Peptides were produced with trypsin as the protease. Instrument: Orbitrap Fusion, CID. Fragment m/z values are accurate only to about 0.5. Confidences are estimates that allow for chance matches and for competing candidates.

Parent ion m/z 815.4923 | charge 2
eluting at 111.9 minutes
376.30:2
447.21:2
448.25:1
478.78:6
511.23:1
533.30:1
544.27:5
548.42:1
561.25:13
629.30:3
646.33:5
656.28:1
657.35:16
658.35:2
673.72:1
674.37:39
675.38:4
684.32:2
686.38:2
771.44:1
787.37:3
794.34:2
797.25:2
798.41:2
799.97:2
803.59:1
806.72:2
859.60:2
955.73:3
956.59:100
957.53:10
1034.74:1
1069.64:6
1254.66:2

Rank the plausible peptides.
YVINAIPPTLTAK(tmt) (prob. 99%)

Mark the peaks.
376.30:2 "unknown"
447.21:2 "y2"
448.25:1 "unknown"
478.78:6 "y7²⁺"
511.23:1 "unknown"
533.30:1 "unknown"
544.27:5 "b5-NH3"
548.42:1 "unknown"
561.25:13 "b5"
629.30:3 "unknown"
646.33:5 "a6"
656.28:1 "unknown"
657.35:16 "b6-NH3"
658.35:2 "b6-NH3 M+1"
673.72:1 "unknown"
674.37:39 "b6"
675.38:4 "b6 M+1"
684.32:2 "unknown"
686.38:2 "unknown"
771.44:1 "b7"
787.37:3 "unknown"
794.34:2 "unknown"
797.25:2 "unknown"
798.41:2 "unknown"
799.97:2 "unknown"
803.59:1 "unknown"
806.72:2 "unknown"
859.60:2 "unknown"
955.73:3 "unknown"
956.59:100 "y7"
957.53:10 "y7 M+1"
1034.74:1 "unknown"
1069.64:6 "y8"
1254.66:2 "unknown"

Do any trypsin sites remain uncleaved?
Count: 0.

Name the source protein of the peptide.
Amine oxidase [flavin-containing] A (MAOA, P21397), residues 268 to 280.